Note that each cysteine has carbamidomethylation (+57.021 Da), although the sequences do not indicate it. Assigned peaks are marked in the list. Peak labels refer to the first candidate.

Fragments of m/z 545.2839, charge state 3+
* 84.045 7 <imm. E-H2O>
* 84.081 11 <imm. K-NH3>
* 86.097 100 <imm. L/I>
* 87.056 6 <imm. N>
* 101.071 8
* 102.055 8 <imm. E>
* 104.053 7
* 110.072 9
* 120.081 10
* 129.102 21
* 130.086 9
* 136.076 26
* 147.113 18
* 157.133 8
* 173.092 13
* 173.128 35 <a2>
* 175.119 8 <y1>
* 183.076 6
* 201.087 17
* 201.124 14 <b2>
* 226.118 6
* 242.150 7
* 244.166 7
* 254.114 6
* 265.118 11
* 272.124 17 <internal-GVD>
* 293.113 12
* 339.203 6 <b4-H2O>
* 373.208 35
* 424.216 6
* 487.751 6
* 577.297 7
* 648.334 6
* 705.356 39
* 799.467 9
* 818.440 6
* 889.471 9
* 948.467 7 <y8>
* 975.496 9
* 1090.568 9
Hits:
1. SLGVDTLSSENDIKR (confidence 60%)

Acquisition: The analysed material came from Nematostella vectensis. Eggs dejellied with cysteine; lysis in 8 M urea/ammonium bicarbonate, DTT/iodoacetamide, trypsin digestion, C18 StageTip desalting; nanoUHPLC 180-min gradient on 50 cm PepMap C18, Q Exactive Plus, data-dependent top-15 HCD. The protease used was trypsin. Fragment m/z values are singly charged equivalents where a charge could be assigned, and as recorded otherwise.